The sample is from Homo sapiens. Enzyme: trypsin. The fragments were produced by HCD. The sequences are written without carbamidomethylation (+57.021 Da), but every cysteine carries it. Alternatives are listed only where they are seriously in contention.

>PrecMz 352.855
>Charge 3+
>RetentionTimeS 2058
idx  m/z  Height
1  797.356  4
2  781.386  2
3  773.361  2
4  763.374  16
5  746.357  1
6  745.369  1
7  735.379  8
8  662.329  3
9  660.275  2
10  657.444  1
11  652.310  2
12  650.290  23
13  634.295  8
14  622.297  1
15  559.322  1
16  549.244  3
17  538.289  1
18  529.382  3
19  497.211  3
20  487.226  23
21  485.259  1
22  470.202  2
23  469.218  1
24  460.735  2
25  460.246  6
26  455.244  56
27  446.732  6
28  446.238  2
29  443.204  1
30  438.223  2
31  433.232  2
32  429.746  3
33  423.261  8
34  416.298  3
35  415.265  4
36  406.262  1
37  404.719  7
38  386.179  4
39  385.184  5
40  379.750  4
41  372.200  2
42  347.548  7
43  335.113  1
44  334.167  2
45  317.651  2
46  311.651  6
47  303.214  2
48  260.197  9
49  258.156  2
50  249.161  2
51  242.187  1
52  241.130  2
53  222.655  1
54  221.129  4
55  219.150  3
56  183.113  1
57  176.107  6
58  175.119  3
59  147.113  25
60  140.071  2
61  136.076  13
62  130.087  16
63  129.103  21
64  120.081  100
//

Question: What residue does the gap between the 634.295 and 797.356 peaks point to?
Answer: Gap: 163.061 | Match: tyrosine (Y) | Residue mass: 163.063

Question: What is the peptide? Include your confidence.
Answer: {"FTRNDYLK": "99%"}

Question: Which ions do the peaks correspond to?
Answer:
147.113 → y1
260.197 → y2
423.261 → y3
538.289 → y4
404.719 → y6 2+
455.244 → y7 2+
634.295 → b5
317.651 → b5 2+
797.356 → b6
129.103 → y1-H2O
130.087 → y1-NH3
242.187 → y2-H2O
446.238 → y7-H2O 2+
446.732 → y7-NH3 2+
221.129 → a2
258.156 → TR internal
372.200 → TRN internal
386.179 → RND internal
487.226 → TRND internal
549.244 → RNDY internal
120.081 → imm. F
136.076 → imm. Y

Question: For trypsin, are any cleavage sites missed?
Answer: The count is 1, after R3.

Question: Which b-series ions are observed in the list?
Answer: b5 and b6.

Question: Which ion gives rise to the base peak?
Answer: m/z 120.081 = imm. F; the immonium ion of phenylalanine.